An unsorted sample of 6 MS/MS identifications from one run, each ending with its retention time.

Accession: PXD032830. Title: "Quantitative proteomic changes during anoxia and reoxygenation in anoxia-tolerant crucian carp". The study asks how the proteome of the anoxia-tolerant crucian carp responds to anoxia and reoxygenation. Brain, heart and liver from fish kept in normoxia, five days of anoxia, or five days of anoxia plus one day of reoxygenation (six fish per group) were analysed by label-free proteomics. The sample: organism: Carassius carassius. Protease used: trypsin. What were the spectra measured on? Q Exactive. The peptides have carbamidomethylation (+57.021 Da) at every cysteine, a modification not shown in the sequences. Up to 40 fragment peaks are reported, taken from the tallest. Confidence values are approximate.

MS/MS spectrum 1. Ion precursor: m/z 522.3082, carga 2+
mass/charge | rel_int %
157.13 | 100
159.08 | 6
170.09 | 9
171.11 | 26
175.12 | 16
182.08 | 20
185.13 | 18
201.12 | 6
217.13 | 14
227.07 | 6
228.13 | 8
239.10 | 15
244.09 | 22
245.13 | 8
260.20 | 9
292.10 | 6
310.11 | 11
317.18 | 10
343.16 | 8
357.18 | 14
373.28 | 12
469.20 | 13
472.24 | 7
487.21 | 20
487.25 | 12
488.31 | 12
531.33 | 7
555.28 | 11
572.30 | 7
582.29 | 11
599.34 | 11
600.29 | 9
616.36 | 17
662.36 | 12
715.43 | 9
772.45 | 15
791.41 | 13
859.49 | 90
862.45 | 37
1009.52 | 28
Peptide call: AISGVQDLLK 0.99
Ion assignments: 157.13 is a2, 185.13 is b2, 201.12 is IS internal, 228.13 is VQ internal, 244.09 is QD internal, 260.20 is y2, 343.16 is VQD internal, 357.18 is QDL internal, 373.28 is y3, 488.31 is y4, 599.34 is y5-NH3, 616.36 is y5, 715.43 is y6, 772.45 is y7, 859.49 is y8
tR = 71.1 min

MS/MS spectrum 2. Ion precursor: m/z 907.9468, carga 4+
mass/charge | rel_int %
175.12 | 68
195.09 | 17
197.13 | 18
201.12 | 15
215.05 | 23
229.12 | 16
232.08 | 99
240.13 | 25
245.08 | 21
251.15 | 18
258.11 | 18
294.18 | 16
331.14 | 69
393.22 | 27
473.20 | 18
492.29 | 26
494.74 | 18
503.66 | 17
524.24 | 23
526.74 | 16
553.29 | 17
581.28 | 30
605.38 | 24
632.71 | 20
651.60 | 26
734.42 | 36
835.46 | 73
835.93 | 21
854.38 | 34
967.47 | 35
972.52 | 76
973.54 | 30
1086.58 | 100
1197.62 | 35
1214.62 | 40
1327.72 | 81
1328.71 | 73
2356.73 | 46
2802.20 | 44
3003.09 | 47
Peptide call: ACVIHGTDLKDYSQEQIDEVLQNHTEIVFAR 0.99
Ion assignments: 175.12 is y1, 195.09 is HG internal, 201.12 is DL-CO internal, 229.12 is DL internal, 232.08 is b2, 245.08 is DE internal, 251.15 is IH internal, 258.11 is QE internal, 331.14 is b3, 393.22 is y3, 473.20 is SQEQ internal, 492.29 is y4, 553.29 is a5, 581.28 is b5, 605.38 is y5, 734.42 is y6, 835.46 is y7, 835.93 is y14++, 854.38 is b8, 967.47 is b9, 972.52 is y8, 1086.58 is y9, 1197.62 is y10-NH3, 1214.62 is y10, 1327.72 is y11
tR = 112.5 min

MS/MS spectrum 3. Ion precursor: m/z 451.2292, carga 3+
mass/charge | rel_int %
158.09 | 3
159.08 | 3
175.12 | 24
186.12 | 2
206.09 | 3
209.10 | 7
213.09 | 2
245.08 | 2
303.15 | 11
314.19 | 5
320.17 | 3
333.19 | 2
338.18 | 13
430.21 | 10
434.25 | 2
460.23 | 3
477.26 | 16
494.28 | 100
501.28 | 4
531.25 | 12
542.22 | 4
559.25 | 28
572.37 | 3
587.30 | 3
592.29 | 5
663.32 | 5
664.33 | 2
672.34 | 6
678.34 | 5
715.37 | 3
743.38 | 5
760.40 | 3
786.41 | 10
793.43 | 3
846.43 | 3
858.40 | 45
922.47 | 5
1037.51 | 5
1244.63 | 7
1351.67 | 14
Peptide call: SARDEIADYRR 0.99
Ion assignments: 158.09 is b3++, 159.08 is b2, 175.12 is y1, 245.08 is DE internal, 314.19 is y2-NH3, 320.17 is YR internal, 430.21 is b4, 477.26 is y3-NH3, 494.28 is y3, 531.25 is a5, 542.22 is b5-NH3, 559.25 is b5, 592.29 is y4-NH3, 663.32 is y5-NH3, 672.34 is b6, 715.37 is a7, 743.38 is b7, 793.43 is y6, 858.40 is b8, 922.47 is y7, 1037.51 is y8, 1351.67 is prec
tR = 16.4 min

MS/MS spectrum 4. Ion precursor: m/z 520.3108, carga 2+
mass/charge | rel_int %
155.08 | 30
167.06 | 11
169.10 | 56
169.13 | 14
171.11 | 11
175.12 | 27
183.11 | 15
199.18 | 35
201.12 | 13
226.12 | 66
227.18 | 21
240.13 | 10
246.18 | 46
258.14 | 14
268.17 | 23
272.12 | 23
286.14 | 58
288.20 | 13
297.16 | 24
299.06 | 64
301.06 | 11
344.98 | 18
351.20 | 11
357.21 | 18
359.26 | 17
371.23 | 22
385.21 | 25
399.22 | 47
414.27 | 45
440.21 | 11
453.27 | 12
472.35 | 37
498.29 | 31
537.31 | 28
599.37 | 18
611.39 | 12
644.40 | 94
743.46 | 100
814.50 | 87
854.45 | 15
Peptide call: AGPAVGDLIVK 0.99
Ion assignments: 226.12 is b3, 246.18 is y2, 268.17 is PAV internal, 272.12 is VGD internal, 286.14 is GDL internal, 297.16 is b4, 359.26 is y3, 385.21 is VGDL internal, 399.22 is GDLI internal, 440.21 is PAVGD internal, 472.35 is y4, 644.40 is y6, 743.46 is y7, 814.50 is y8
tR = 58.4 min

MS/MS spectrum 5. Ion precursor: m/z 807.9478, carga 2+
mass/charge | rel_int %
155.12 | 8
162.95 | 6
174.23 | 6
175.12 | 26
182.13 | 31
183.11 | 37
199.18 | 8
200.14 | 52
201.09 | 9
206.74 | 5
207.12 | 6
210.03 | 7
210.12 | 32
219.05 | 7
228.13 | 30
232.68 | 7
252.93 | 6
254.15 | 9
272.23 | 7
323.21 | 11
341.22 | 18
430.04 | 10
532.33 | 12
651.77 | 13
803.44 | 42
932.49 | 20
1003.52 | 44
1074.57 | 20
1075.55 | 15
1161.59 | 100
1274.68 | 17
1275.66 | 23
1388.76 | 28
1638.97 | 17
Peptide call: QVLLSAAEAAEMILR 0.99
Ion assignments: 175.12 is y1, 200.14 is a2, 201.09 is AE internal, 210.12 is b2-H2O, 228.13 is b2, 323.21 is b3-H2O, 341.22 is b3, 532.33 is y4, 803.44 is y7, 932.49 is y8, 1003.52 is y9, 1074.57 is y10, 1161.59 is y11, 1274.68 is y12
tR = 143.2 min

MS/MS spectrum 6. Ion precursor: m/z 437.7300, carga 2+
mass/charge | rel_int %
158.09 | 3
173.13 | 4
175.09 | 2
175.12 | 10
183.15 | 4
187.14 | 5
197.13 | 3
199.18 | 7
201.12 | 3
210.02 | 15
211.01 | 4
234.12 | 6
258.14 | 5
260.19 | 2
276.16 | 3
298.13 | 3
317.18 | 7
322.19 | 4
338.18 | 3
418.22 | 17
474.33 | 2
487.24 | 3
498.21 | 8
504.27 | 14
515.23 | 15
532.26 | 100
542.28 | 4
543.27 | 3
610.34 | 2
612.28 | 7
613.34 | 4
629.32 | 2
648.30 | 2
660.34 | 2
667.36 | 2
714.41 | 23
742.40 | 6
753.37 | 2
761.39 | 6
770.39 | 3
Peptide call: NFRNPLN 0.99
Ion assignments: 234.12 is a2, 418.22 is b3, 504.27 is a4, 515.23 is b4-NH3, 532.26 is b4, 612.28 is b5-NH3, 613.34 is y5, 629.32 is b5, 714.41 is a6, 742.40 is b6
tR = 35.1 min